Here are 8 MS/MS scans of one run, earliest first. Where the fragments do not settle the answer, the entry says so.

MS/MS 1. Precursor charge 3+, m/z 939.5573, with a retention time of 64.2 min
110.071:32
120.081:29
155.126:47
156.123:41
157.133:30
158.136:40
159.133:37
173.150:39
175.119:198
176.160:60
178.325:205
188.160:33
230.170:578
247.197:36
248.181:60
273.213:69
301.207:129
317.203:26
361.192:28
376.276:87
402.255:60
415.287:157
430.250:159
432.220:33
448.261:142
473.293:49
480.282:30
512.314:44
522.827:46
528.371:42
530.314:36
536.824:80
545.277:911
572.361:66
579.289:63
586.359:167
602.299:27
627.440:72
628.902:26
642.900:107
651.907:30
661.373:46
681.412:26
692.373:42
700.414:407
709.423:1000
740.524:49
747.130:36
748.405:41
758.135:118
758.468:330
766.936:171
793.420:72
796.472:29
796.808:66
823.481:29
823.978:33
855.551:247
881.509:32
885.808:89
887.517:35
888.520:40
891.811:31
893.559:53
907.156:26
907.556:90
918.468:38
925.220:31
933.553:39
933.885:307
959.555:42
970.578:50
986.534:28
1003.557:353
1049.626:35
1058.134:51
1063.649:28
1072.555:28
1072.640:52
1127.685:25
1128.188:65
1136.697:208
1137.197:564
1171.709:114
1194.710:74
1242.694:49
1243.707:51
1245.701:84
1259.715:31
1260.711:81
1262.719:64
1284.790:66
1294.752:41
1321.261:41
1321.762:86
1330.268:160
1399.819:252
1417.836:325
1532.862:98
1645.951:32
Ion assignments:
175.119	y1
432.220	y3
579.289	y4
692.373	y5
793.420	y6
1003.557	y8
1417.836	y10
709.423	y10^2
301.207	b1
430.250	b2
545.277	b3
602.299	b4
959.555	b5
480.282	b5^2
1072.640	b6
536.824	b6^2
1171.709	b7
586.359	b7^2
1284.790	b8
642.900	b8^2
986.534	y8-17
1399.819	y10-18
700.414	y10-18^2
1127.685	y16-17^2
273.213	a1
402.255	a2
933.553	precursor-17^3
415.287	internal-GK[+229.1629]
528.371	internal-GK[+229.1629]L
530.314	internal-N[+0.9840]GK[+229.1629]
627.440	internal-GK[+229.1629]LV
120.081	imm(F)
230.170	tag ion
933.885	precursor-17^3 13C
1128.188	y16-17^2 13C
Potential peptides: {"[+229.1629]-AEN[+0.9840]GK[+229.1629]LVINGK[+229.1629]PITIFQER isolated at M+1": 0.90}
Modified residues: a TMT 6/10/11-plex tag on the N-terminus, deamidation on N3, a TMT 6/10/11-plex tag on K5 and a TMT 6/10/11-plex tag on K11

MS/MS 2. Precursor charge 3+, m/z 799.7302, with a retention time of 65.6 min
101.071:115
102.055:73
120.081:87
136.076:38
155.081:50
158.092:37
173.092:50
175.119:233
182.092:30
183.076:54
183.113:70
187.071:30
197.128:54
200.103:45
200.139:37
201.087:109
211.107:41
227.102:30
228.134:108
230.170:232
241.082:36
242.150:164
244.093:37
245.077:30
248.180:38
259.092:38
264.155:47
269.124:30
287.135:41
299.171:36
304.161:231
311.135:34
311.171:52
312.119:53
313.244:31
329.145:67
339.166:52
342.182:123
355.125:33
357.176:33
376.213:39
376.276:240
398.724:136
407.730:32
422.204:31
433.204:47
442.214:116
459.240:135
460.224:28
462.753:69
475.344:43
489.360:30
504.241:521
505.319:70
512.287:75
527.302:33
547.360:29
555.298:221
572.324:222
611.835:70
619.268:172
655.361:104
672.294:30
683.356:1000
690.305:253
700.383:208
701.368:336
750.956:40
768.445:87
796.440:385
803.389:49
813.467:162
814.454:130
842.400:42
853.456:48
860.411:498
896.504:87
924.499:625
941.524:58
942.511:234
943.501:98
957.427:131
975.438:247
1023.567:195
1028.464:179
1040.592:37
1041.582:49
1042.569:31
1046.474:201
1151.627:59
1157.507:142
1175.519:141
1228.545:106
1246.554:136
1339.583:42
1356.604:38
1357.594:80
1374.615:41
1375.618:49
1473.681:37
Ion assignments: -
Potential peptides: none found

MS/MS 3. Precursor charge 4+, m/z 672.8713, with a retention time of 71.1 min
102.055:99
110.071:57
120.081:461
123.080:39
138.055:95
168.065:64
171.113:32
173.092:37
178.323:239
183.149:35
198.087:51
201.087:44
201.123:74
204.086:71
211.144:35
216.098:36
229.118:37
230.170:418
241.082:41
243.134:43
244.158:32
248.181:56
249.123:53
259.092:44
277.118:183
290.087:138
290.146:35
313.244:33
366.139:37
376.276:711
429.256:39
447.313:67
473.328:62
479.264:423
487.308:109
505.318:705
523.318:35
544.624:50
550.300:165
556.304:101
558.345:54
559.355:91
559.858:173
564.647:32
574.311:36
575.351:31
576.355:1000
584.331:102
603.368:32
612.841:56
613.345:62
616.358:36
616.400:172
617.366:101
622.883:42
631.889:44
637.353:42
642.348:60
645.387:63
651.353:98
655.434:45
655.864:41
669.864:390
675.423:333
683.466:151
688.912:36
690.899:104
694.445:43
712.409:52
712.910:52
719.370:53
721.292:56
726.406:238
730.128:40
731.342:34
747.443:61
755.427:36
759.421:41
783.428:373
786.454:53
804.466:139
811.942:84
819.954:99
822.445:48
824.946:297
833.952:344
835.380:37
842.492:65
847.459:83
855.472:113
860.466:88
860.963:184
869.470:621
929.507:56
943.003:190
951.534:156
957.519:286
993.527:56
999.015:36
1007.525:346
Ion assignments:
376.276	y1
505.318	y2
576.355	y3
675.423	y4
804.466	y5
951.534	y6
842.492	b4
957.519	b5
479.264	b5^2
584.331	b7^2
612.841	b8^2
669.864	b9^2
726.406	b10^2
783.428	b11^2
833.952	b12^2
556.304	b12^3
869.470	b13^2
943.003	b14^2
1007.525	b15^2
487.308	y2-18
244.158	y2-18^2
558.345	y3-18
786.454	y5-18
824.946	b12-18^2
860.466	b13-18^2
860.963	b13-17^2
999.015	b15-17^2
171.113	internal-IG
173.092	internal-TA
183.149	internal-PI-28
198.087	internal-NT-18
201.087	internal-AE
201.123	internal-EV-28
211.144	internal-PI
216.098	internal-NT
229.118	internal-EV
249.123	internal-FE-28
277.118	internal-FE
102.055	imm(E)
120.081	imm(F)
230.170	tag ion
613.345	b8^2 13C
Potential peptides: {"[+229.1629]-LRK[+100.0160]DDPIGNLNTAFEVAEK[+229.1629]": 0.75, "other": 0.25}

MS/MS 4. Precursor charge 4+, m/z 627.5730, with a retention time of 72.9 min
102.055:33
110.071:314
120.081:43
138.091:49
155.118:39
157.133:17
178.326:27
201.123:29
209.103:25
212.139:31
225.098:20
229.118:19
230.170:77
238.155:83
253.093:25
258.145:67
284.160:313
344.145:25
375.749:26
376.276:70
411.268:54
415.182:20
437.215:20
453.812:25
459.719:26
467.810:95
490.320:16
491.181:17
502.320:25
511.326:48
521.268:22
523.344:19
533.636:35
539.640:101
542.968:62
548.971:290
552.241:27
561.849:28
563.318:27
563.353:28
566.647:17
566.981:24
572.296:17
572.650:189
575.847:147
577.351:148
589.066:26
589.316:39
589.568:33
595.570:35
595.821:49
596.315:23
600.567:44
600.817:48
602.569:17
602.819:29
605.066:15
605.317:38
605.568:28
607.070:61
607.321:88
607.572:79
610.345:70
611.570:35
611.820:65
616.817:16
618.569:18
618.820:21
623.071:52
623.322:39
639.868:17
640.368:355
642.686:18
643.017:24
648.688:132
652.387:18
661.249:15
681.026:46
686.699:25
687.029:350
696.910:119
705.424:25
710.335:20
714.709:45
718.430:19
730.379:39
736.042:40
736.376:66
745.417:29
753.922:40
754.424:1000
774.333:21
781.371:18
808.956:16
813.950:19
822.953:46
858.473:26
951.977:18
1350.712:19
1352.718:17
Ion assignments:
375.749	b2^2
411.268	b3^2
467.810	b4^2
511.326	b5^2
575.847	b6^2
640.368	b7^2
696.910	b8^2
754.424	b9^2
822.953	b10^2
548.971	b10^3
858.473	b11^2
572.650	b11^3
610.345	b12^3
642.686	b13^3
681.026	b14^3
201.123	y2-18
661.249	y6-18
774.333	y7-18
502.320	b5-18^2
745.417	b9-18^2
813.950	b10-18^2
611.570	precursor-64^4
623.071	precursor-18^4
623.322	precursor-17^4
209.103	internal-HA
225.098	internal-DH-28
229.118	internal-LD
253.093	internal-DH
437.215	internal-LDHA
102.055	imm(E)
110.071	imm(H)
230.170	tag ion
611.820	precursor-64^4 13C
643.017	b13^3 13C
Potential peptides: {"[+229.1629]-YK[+229.1629]AISEELDHALN[-17.0265]DM[+15.9949]TSI": 0.85, "other": 0.15}
Modified residues: a TMT 6/10/11-plex tag on the N-terminus, a TMT 6/10/11-plex tag on K2, ammonia loss on N13 and oxidation on M15
Error: -1.5 ppm
Species: Mus musculus

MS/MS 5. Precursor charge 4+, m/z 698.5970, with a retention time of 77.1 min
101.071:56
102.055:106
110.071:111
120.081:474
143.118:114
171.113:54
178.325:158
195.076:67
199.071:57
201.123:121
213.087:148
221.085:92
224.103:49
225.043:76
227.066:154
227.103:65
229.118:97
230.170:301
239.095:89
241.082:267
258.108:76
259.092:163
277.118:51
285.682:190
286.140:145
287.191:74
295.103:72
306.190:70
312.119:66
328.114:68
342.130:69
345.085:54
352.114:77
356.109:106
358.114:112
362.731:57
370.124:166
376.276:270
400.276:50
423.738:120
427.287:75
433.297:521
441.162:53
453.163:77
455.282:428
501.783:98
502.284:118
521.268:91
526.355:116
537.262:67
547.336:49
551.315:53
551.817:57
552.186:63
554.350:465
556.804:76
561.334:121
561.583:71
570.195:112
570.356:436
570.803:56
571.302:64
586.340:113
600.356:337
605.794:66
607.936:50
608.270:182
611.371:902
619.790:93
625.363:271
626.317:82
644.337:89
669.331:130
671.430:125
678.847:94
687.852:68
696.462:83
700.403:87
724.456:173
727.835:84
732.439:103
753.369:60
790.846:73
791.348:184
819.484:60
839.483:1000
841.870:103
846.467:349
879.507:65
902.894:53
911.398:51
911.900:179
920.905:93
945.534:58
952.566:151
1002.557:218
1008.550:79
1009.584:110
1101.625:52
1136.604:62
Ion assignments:
376.276	y1
433.297	y2
570.356	y3
285.682	y3^2
846.467	y5
423.738	y5^2
945.534	y6
1002.557	y7
501.783	y7^2
1101.625	y8
551.315	y8^2
669.331	y10^2
287.191	b1
455.282	b3
554.350	b4
611.371	b5
724.456	b6
839.483	b7
952.566	b8
1009.584	b9
911.398	y14-18^2
427.287	a3
526.355	a4
696.462	a6
143.118	internal-AV-28
171.113	internal-AV
201.123	internal-ID-28
229.118	internal-ID
277.118	internal-FQ[+0.9840]
286.140	internal-GID
110.071	imm(H)
120.081	imm(F)
230.170	tag ion
502.284	y7^2 13C
551.817	y8^2 13C
Potential peptides: {"[+229.1629]-GPAVGIDLGT[+79.9663]TYSC[+45.9877]VGVFQ[+0.9840]HGK[+229.1629]": 0.90}
Modified residues: a TMT 6/10/11-plex tag on the N-terminus, phosphorylation on T10, methylthio (MMTS) blocking on C14, deamidation on Q19 and a TMT 6/10/11-plex tag on K22
Error: +2.2 ppm
Species: Mus musculus

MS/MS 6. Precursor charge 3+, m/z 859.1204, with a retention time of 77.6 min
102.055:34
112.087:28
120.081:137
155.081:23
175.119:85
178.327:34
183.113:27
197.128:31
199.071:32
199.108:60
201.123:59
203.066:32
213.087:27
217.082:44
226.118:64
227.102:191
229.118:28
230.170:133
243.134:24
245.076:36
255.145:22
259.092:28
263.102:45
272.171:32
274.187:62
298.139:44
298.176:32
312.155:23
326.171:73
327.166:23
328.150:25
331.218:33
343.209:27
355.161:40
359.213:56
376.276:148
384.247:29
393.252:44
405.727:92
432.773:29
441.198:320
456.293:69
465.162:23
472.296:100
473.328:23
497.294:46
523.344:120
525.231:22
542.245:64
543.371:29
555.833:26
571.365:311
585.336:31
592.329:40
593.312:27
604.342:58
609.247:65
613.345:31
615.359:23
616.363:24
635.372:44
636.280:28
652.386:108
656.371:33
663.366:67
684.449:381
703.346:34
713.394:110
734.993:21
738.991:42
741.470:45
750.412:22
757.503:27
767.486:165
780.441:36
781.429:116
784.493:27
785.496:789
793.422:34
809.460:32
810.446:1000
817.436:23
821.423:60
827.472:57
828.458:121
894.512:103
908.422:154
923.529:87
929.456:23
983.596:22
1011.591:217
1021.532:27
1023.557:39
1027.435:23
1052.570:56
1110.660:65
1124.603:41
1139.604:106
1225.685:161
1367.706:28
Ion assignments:
175.119	y1
274.187	y2
908.422	y8
359.213	b1
472.296	b2
571.365	b3
684.449	b4
785.496	b5
1011.591	b7
1110.660	b8
1225.685	b9
343.209	y3-98
456.293	y4-98
585.336	y5-98
656.371	y6-98
713.394	y7-98
810.446	y8-98
405.727	y8-98^2
923.529	y9-98
1052.570	y10-98
1139.604	y11-98
1367.706	y13-98
767.486	b5-18
331.218	a1
543.371	a3
757.503	a5
983.596	a7
155.081	internal-PG
183.113	internal-LS-18
199.071	internal-SE-18
199.108	internal-TP
201.123	internal-LS
217.082	internal-SE
226.118	internal-PGA
227.102	internal-PE
229.118	internal-EV
243.134	internal-EI
326.171	internal-PEV
328.150	internal-TPE
355.161	internal-PGAQ[+0.9840]
441.198	internal-PEVD
102.055	imm(E)
112.087	imm(R-17)
230.170	tag ion
Potential peptides: {"[+229.1629]-ELVITPEVDLSEIPGAQ[+0.9840]IS[+79.9663]VR": 0.90}
Modified residues: a TMT 6/10/11-plex tag on the N-terminus, deamidation on Q17 and phosphorylation on S19
Error: -0.1 ppm
Species: Mus musculus

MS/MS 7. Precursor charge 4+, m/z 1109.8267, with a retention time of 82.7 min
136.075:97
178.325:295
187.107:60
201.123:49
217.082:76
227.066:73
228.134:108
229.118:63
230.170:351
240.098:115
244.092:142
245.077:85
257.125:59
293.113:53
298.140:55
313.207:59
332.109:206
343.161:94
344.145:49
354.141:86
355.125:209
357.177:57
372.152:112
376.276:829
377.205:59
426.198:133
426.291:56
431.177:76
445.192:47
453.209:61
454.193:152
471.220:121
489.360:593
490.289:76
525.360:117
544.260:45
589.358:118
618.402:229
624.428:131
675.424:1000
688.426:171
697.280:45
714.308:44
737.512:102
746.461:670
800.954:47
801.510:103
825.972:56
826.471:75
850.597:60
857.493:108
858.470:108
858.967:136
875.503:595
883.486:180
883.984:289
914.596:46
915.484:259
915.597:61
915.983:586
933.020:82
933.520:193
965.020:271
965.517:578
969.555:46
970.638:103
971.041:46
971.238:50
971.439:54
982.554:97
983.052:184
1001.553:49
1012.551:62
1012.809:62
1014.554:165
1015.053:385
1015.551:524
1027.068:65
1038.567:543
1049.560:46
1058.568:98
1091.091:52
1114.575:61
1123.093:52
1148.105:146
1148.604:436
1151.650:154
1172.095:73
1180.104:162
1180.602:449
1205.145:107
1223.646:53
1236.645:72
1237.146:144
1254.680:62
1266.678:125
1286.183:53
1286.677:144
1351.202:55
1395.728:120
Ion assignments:
376.276	y1
489.360	y2
618.402	y3
675.424	y4
746.461	y5
875.503	y6
1038.567	y7
1151.650	y8
1266.678	y9
377.205	b1
490.289	b2
589.358	b3
688.426	b4
801.510	b5
914.596	b6
800.954	b12^2
858.470	b13^2
915.983	b14^2
965.517	b15^2
1015.053	b16^2
1058.568	b17^2
1123.093	b18^2
1180.602	b19^2
1237.146	b20^2
1286.677	b21^2
857.493	y6-18
426.291	b2-64
525.360	b3-64
624.428	b4-64
737.512	b5-64
850.597	b6-64
1049.560	b17-18^2
1114.575	b18-17^2
187.107	internal-VS
201.123	internal-DL-28
217.082	internal-SE
227.066	internal-EN[+0.9840]-18
228.134	internal-VQ
229.118	internal-DL
244.092	internal-QD
245.077	internal-EN[+0.9840]
257.125	internal-QQ
293.113	internal-YE
332.109	internal-SED
343.161	internal-QDV
357.177	internal-QDL
372.152	internal-QQD
431.177	internal-VSED
445.192	internal-SEDL
471.220	internal-VQQD
136.075	imm(Y)
230.170	tag ion
858.967	b13^2 13C
1015.551	b16^2 13C
Potential peptides: {"[+229.1629]-M[+15.9949]LVVLLQGTREN[+0.9840]DDVVSEDLVQQDVQDLYEAGELK[+229.1629]": 0.45, "[+229.1629]-M[+15.9949]LVVLLQ[+0.9840]GTRENDDVVSEDLVQQDVQDLYEAGELK[+229.1629]": 0.40, "[+229.1629]-M[+15.9949]LVVLLQGTRENDDVVSEDLVQQDVQ[+0.9840]DLYEAGELK[+229.1629]": 0.05}

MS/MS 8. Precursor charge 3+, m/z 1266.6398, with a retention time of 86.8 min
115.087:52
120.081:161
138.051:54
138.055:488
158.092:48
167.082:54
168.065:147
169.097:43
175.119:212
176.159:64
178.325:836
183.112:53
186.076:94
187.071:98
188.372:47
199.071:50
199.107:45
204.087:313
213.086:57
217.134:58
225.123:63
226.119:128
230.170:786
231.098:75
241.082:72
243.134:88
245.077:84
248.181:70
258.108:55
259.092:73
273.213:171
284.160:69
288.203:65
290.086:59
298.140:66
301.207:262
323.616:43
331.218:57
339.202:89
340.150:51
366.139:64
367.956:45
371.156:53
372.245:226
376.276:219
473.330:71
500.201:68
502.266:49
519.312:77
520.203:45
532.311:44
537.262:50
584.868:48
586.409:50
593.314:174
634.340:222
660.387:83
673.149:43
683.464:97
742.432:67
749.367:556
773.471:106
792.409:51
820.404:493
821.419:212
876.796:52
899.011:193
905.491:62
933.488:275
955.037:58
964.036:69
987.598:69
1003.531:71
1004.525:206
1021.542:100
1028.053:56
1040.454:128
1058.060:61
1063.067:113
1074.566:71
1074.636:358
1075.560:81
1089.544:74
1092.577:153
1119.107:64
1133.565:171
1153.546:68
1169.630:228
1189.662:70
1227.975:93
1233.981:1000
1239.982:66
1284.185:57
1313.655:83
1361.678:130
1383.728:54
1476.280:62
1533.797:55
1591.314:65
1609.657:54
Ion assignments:
175.119	y1
288.203	y2
660.387	y5
773.471	y6
987.598	y8
1074.636	y9
1189.662	y10
899.011	y13^2
1028.053	y15^2
301.207	b1
372.245	b2
519.312	b3
634.340	b4
749.367	b5
820.404	b6
933.488	b7
1004.525	b8
1133.565	b9
1361.678	b11
158.092	y1-17
1119.107	y17-98^2
1169.630	y18-98^2
1383.728	y22-98^2
273.213	a1
792.409	a6
905.491	a7
120.081	imm(F)
230.170	tag ion
Potential peptides: {"[+229.1629]-AAFDDAIAELDTLS[+79.9663]EESYK[+229.1629]DSTLIMQLLR isolated at M+1": 0.85, "[+229.1629]-AAFDDAIAELDT[+79.9663]LSEESYK[+229.1629]DSTLIMQLLR isolated at M+1": 0.10}
Modified residues: a TMT 6/10/11-plex tag on the N-terminus, phosphorylation on S14 and a TMT 6/10/11-plex tag on K19
Species: Mus musculus

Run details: The material is from Mus musculus. Tissue proteins extracted, trypsin digested, TMT 10-plex labeled and pooled; acetyl-lysine immunoaffinity enrichment, then TiO2 phosphopeptide enrichment of flow-through; 2D nanoLC-MS/MS on Dionex UltiMate 3000 with Orbitrap Fusion Lumos, MS2 quantification. Sample conditions: strain: C57BL/6J; material: quadriceps muscle; extract: TiO2 phosphopeptide enrichment (acetyl-lysine flow-through); sex: male; mixed groups: young, aged, aged + Corylin, pooled reference. Enzymatic digestion was performed using trypsin. The spectra were recorded on Orbitrap Fusion Lumos.